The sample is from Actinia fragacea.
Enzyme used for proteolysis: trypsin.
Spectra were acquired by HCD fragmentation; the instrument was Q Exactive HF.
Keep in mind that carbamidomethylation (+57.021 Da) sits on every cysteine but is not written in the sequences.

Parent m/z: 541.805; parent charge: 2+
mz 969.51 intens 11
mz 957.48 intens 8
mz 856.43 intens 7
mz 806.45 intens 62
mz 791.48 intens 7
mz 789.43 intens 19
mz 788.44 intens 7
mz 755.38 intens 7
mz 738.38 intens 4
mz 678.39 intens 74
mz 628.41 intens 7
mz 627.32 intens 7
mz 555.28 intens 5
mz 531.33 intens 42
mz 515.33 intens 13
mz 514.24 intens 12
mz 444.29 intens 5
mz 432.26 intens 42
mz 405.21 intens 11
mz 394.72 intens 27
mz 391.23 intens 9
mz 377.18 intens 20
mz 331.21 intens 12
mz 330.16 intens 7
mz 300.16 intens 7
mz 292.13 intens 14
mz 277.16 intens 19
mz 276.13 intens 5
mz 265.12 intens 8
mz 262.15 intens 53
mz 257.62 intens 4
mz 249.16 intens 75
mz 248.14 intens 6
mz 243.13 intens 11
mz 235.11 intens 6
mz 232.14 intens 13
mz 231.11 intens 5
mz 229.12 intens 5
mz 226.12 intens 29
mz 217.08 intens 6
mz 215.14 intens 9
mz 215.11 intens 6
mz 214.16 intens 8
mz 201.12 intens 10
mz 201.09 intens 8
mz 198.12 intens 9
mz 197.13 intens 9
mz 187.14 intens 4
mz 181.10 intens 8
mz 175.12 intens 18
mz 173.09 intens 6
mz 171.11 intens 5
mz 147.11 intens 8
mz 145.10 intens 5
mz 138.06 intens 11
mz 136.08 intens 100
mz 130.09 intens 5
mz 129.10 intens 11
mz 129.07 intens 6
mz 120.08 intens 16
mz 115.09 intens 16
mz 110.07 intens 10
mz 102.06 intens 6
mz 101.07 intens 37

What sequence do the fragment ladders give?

Given a precursor m/z of 541.805 and a charge of 2+, the neutral mass equals 1081.595 Da.

y-ion ladder, read starting at the C-terminus, from H2O plus a proton (19.018):
y1 175.12: +156.10 = R
y2 232.14: +57.02 = G
y3 331.21: +99.07 = V
y4 432.26: +101.05 = T
y5 531.33: +99.07 = V
y6 678.39: +147.06 = F
y7 806.45: +128.06 = Q
y8 969.51: +163.06 = Y
Step from the final y ion to the whole peptide (MH+): 113.09 = L/I

b series (read from the N-terminus; start 1.007, a proton):
b2 277.16: +276.15 = perhaps L/I + Y (order unknown)
b3 405.21: +128.05 = Q

LYQFVTVGR matches; calculated mass 1081.592 Da. Caveat: nothing in these steps tells L from I.

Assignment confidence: confident
What each peak is: immonium Q (101.07); immonium F (120.08); immonium Y (136.08); y1+ (175.12); int. VT (201.12); y2-NH3+ (215.11); y2+ (232.14); int. QF-CO (248.14); a2+ (249.16); int. QF (276.13); b2+ (277.16); int. YQ (292.13); y3+ (331.21); y7-H2O++ (394.72); b3+ (405.21); y4+ (432.26); y5+ (531.33); y6+ (678.39); y7-H2O+ (788.44); y7-NH3+ (789.43); y7+ (806.45); y8+ (969.51)